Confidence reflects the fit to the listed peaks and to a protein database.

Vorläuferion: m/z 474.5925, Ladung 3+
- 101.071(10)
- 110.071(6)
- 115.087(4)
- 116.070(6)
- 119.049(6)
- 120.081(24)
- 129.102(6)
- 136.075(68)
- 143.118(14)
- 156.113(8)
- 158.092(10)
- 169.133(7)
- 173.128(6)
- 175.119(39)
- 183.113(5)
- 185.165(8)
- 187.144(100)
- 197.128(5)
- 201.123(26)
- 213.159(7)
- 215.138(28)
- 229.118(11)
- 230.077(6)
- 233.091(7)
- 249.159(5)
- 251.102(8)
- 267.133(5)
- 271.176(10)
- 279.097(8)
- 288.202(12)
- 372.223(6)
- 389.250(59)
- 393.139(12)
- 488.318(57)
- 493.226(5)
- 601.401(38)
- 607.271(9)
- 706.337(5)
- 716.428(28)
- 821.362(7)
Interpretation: TLYDNVDIVTIR [99%]
PTMs: none
Precursor mass error: -0.4 ppm
Bond coverage: 9 of 11
Source protein: Isocitrate dehydrogenase [NAD] subunit, mitochondrial (bma-idha-1, A0A0K0IYX3)
Taxon: Brugia malayi
Residues the ladder does not order: T1-L2, Y3-D4
Identified fragments:
m/z 136.075: imm Y
m/z 158.092: y1-NH3
m/z 173.128: internal-VT-CO
m/z 175.119: y1
m/z 183.113: internal-VT-H2O
m/z 185.165: internal-IV-CO
m/z 187.144: a2
m/z 197.128: b2-H2O
m/z 201.123: internal-VT
m/z 213.159: internal-IV
m/z 215.138: b2
m/z 229.118: internal-DI
m/z 230.077: internal-DN
m/z 251.102: internal-YD-CO
m/z 271.176: y2-NH3
m/z 279.097: internal-YD
m/z 288.202: y2
m/z 372.223: y3-NH3
m/z 389.250: y3
m/z 393.139: internal-YDN
m/z 488.318: y4
m/z 493.226: b4
m/z 601.401: y5
m/z 607.271: b5
m/z 706.337: b6
m/z 716.428: y6
m/z 821.362: b7

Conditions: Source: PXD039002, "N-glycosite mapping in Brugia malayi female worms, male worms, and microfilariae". Taxonomy: Brugia malayi. Worm lysis in SDS/DTT, FASP trypsin digestion, optional Fbs1-GYR N-glycopeptide enrichment, PNGase F deglycosylation in 18O water; nanoLC C18 (Aurora 25 cm) 180 min gradient, Q Exactive, top-10 stepped-energy HCD, technical triplicates. The proteins underwent trypsin digestion. Instrument used: Q Exactive. Fragmentation used: HCD.